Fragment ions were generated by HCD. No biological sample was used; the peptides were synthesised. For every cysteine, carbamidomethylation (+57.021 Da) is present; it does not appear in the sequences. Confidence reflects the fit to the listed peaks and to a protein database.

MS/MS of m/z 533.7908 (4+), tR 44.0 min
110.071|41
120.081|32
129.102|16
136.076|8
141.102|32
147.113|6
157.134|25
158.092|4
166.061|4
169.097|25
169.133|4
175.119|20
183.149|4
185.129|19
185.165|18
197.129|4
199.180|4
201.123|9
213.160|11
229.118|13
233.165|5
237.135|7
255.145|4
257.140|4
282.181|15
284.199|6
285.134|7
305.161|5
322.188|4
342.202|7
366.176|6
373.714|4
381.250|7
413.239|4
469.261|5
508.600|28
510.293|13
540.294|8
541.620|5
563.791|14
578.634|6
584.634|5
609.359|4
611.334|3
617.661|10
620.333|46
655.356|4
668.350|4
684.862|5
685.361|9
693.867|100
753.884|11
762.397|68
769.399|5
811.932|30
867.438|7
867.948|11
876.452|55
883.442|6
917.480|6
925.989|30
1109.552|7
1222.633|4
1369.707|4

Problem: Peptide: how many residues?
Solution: A total of 18 residues.

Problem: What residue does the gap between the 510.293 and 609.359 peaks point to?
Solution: The gap is 99.066, which matches valine (V), residue mass 99.068.

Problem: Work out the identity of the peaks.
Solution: 175.119: y1 +R, 322.188: y2 +F, 469.261: y3 +F, 540.294: y4 +A, 668.350: y5 +Q, 769.399: y6 +T, 883.442: y7 +N, 563.791: y9++ +SR, 620.333: y10++ +L, 693.867: y11++ +F, 762.397: y12++ +H, 508.600: y12+++, 811.932: y13++ +V, 541.620: y13+++, 876.452: y14++ +E, 584.634: y14+++, 925.989: y15++ +V, 617.661: y15+++, 655.356: y16+++ +L, 169.097: b2 +PA, 282.181: b3 +L, 381.250: b4 +V, 510.293: b5 +E, 609.359: b6 +V, 373.714: b7++ +H, 158.092: y1-NH3, 305.161: y2-NH3, 1109.552: y9-NH3, 1222.633: y10-NH3, 611.334: y10-H2O++, 1369.707: y11-NH3, 684.862: y11-H2O++, 685.361: y11-NH3++, 753.884: y12-NH3++, 917.480: y15-NH3++, 141.102: a2, 157.134: int. AL-CO, 185.129: int. AL, 185.165: int. LV-CO, 201.123: int. LS, 213.160: int. LV, 229.118: int. VE, 237.135: int. VH, 257.140: int. HF-CO, 284.199: int. ALV, 285.134: int. HF, 342.202: int. LVE, 366.176: int. EVH, 413.239: int. ALVE, 110.071: Imm-H, 120.081: Imm-F

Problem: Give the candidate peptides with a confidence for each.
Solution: PALVEVHFLSRNTQAFFR 0.99

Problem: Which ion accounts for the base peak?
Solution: Identity of m/z 693.867: y11++ - the last 11 residues (FLSRNTQAFFR), charge 2+.